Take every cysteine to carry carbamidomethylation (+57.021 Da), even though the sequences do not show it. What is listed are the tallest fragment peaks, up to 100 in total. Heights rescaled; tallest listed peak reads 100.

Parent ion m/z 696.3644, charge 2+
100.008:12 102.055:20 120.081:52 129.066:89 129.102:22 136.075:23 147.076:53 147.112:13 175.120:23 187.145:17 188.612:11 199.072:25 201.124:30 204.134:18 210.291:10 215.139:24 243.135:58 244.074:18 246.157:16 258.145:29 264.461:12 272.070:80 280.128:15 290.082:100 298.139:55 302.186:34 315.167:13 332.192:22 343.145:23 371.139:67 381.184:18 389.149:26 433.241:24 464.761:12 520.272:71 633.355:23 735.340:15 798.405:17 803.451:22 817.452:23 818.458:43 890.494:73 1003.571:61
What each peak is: 147.112 y1, 204.134 y2, 332.192 y3, 433.241 y4, 520.272 y5, 633.355 y6, 803.451 y8, 890.494 y9, 1003.571 y10, 290.082 b2, 389.149 b3, 129.102 y1-18, 315.167 y3-17, 272.070 b2-18, 371.139 b3-18, 102.055 a1, 201.124 internal-IS, 258.145 internal-ISG
Ranking:
- ECVISGLLSTQGK (0.99)
Modified residues: only the fixed ones | Theoretical neutral mass: 1390.7126 Da | Precursor mass error: +1.2 ppm | Matched intensity: 51% | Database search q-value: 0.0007 | Protein: Rab GDP dissociation inhibitor (PTTT1_LOCUS21044, A0A8J9S678) | Protein's organism: Phaeodactylum tricornutum | Observed mass: 1390.714 Da | Residues whose order the peaks leave open: E1-C2, G6-L7

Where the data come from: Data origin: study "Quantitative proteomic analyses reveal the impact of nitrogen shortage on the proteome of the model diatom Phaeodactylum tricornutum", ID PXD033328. Sample organism: Phaeodactylum tricornutum. Sample conditions: strain: Pt1 CCMP2561; material: cells; time: 7 days. Protease for the digest: trypsin. Instrument: Q Exactive HF; fragmentation: HCD.